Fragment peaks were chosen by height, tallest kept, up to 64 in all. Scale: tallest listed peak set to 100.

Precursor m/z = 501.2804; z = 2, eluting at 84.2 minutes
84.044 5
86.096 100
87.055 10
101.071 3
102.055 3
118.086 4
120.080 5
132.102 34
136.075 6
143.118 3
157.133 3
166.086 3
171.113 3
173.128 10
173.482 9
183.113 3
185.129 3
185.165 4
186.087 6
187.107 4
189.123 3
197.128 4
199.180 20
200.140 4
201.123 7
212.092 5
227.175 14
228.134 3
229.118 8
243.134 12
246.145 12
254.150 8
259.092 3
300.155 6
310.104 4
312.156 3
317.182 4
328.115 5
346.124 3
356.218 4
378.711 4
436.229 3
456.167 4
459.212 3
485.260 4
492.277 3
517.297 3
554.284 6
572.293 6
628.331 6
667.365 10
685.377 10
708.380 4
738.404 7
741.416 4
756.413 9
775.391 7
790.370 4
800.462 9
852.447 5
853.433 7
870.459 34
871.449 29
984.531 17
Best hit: LLEESIANL
Confidence in the match: 99%
Mods: none; Elemental formula: C44H76N10O16; Precursor mass error: +2.2 ppm; Intensity explained: 78%; Bond coverage: 7 of 8; Source protein: Glucocorticoid receptor (NR3C1, P04150); Measured neutral mass: 1000.546 Da
Peak identities: 86.096 (imm(L/I)), 870.459 (b8+), 132.102 (y1+), 871.449 (y8-NH3+), 199.180 (a2+), 227.175 (b2+), 243.134 (LE internal), 246.145 (y2+), 87.055 (imm(N)), 173.128 (SI-CO internal), 685.377 (b6+), 667.365 (b6-H2O+), 756.413 (b7+), 229.118 (y2-NH3+), 775.391 (y7+), 738.404 (b7-H2O+), 853.433 (b8-NH3+), 201.123 (SI internal), 572.293 (b5+), 186.087 (AN internal), 554.284 (b5-H2O+), 300.155 (y3-NH3+), 628.331 (y6-H2O+), 328.115 (EES-H2O internal), 84.044 (imm(E-H2O)), 852.447 (b8-H2O+), 317.182 (y3+), 356.218 (b3+), 485.260 (b4+), 259.092 (EE internal), 228.134 (y2-H2O+), 517.297 (y5+), 346.124 (EES internal), 185.129 (IA internal), 459.212 (LEES internal), 492.277 (prec-H2O++), 157.133 (IA-CO internal), 102.055 (imm(E)), 183.113 (SI-H2O internal)

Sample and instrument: Sample: Homo sapiens. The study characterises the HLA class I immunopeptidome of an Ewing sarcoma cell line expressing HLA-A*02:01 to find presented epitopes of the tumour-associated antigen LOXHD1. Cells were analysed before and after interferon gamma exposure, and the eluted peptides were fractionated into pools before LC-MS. Recorded for this sample: run type: fraction series; strain: SK-N-MC expressing HLA-A*02:01; material: cells; health: Ewing sarcoma; treatment: untreated; extract: HLA class I peptides (bb7.2 immunoprecipitation); fraction: 4. Enzyme: none (no digestion step). Mass spectrometer used: Orbitrap Fusion.